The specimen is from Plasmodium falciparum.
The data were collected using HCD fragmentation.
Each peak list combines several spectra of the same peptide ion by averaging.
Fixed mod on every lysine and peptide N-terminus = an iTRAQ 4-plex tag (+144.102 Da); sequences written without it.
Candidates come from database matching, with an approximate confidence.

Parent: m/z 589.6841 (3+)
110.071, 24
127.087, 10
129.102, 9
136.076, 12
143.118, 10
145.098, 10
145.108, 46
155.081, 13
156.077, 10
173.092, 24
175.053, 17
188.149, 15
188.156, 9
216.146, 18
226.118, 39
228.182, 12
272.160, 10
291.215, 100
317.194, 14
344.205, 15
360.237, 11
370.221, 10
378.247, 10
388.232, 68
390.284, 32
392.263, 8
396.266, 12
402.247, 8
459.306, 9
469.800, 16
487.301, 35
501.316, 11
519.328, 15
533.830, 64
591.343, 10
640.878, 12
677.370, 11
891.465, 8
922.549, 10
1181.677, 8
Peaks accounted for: y1 291.215, y2 390.284, y3 519.328, y4++ 396.266, y5++ 469.800, y7++ 533.830, y8 1181.677, y8++ 591.343, y9++ 640.878, b1 216.146, b2 317.194, b3 388.232, b4 487.301, y3-H2O 501.316, b3-H2O 370.221, a1 188.149, a3 360.237, a4 459.306, internal TA-CO 145.098, internal TA-H2O 155.081, internal TA 173.092, internal TAV 272.160, internal KE 402.247, cleaved tag 145.108
Shortlist:
- ATAVVDGAFKEVK, very strong
Mods: only the fixed ones
Elemental formula: C72[13C]9H135N18[15N]3O22
Order not shown by the fragments: G7-A8